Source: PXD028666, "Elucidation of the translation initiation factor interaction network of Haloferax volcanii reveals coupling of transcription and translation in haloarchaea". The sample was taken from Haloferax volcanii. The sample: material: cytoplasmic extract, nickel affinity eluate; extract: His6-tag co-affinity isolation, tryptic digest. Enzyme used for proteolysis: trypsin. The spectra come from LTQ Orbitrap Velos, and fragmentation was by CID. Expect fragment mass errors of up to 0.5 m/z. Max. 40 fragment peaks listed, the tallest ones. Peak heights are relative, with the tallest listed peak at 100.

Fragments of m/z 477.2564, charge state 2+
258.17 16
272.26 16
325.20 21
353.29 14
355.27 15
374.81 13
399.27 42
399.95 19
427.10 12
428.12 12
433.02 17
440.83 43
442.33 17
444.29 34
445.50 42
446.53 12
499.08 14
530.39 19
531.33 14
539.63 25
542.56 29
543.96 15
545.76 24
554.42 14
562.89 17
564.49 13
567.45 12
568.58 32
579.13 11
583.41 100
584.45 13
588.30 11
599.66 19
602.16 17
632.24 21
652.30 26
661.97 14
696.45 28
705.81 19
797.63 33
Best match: GVTIDIAHQ (fairly confident, 95%)
Explained intensity: 30%
Cleavages seen: 4 of 8
Neutral mass: 952.498 Da
Assigned peaks: 258.17 [b3], 353.29 [b4-H2O], 355.27 [y3], 399.27 [y7++], 583.41 [y5], 584.45 [y5 M+1], 696.45 [y6], 797.63 [y7]